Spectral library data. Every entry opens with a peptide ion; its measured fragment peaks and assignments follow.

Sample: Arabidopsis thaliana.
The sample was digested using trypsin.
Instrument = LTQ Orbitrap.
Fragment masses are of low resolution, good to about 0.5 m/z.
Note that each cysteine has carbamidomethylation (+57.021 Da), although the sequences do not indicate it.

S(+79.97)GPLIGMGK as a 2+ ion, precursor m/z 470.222
Mz = 204.2 | int = 2 | assignment = y2 / Mz = 298.3 | int = 3 / Mz = 345.8 | int = 2 / Mz = 366.2 | int = 3 / Mz = 384.4 | int = 2 / Mz = 392.2 | int = 19 | assignment = y4 / Mz = 398.9 | int = 2 / Mz = 404.8 | int = 2 / Mz = 407.0 | int = 3 / Mz = 407.8 | int = 1
Mz = 412.2 | int = 2 / Mz = 421.3 | int = 100 | assignment = precursor-H3PO4(2+) / Mz = 430.9 | int = 4 / Mz = 431.6 | int = 5 / Mz = 434.7 | int = 3 / Mz = 436.9 | int = 8 / Mz = 437.7 | int = 6 / Mz = 441.6 | int = 4 / Mz = 445.3 | int = 3 / Mz = 446.1 | int = 2
Mz = 448.9 | int = 2 / Mz = 450.3 | int = 7 | assignment = b5-H3PO4 / Mz = 451.7 | int = 3 / Mz = 452.5 | int = 4 / Mz = 455.5 | int = 21 / Mz = 458.3 | int = 12 / Mz = 460.8 | int = 3 / Mz = 461.4 | int = 4 / Mz = 482.1 | int = 12 / Mz = 505.4 | int = 3 | assignment = y5
Mz = 507.4 | int = 2 / Mz = 525.3 | int = 4 / Mz = 548.1 | int = 14 | assignment = b5 / Mz = 576.9 | int = 2 / Mz = 586.3 | int = 2 / Mz = 595.3 | int = 3 / Mz = 638.3 | int = 2 | assignment = b7-H3PO4 / Mz = 690.5 | int = 2 / Mz = 731.3 | int = 2 / Mz = 736.2 | int = 3 | assignment = b7
Confidence: confident